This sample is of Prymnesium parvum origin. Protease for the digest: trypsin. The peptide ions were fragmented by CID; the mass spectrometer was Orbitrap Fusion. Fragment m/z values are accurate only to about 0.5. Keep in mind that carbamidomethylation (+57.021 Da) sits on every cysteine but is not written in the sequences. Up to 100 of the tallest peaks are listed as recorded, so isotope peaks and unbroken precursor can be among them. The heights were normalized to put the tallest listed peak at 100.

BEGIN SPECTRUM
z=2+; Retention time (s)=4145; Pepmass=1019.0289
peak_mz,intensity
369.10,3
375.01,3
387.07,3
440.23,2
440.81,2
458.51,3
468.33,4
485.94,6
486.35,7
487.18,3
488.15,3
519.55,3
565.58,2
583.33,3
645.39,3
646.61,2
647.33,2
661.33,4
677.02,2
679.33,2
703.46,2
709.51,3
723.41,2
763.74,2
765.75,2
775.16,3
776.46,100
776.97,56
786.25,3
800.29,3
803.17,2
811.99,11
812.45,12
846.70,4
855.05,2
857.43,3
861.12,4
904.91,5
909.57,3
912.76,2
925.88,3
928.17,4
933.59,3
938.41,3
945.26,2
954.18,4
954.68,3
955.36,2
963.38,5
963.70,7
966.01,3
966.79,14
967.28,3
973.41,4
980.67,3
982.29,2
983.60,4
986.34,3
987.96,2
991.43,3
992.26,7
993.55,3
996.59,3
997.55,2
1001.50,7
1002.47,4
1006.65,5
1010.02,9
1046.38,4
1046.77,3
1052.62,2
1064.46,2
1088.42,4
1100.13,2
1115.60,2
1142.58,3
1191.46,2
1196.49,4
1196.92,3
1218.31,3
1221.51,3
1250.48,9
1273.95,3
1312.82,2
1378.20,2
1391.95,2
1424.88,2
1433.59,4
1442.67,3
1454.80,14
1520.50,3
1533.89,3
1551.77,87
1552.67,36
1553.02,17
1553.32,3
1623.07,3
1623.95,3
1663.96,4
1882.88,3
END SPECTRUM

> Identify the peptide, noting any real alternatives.
1) SVEVAPPPTISQQQSIAER | 99%

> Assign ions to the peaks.
468.33 b5-H2O, 486.35 b5, 487.18 b5 iso1, 583.33 b6, 703.46 y6, 776.46 y14(2+), 811.99 y15(2+), 966.79 y18-H2O(2+), 973.41 b10-H2O, 991.43 b10, 1010.02 p-H2O(2+), 1046.38 y9, 1142.58 y10-NH3, 1454.80 y13, 1551.77 y14, 1552.67 y14 iso1

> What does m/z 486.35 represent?
m/z: 486.35 | Ion: b5 | Description: the first 5 residues (SVEVA), charge 1+

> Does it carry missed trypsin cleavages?
None.

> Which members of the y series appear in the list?
y6, y9, y13, y14 and y15.

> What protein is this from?
Digalactosyldiacylglycerol synthase (AB1Y20_010561, A0AB34IRU8), residues 572 to 590.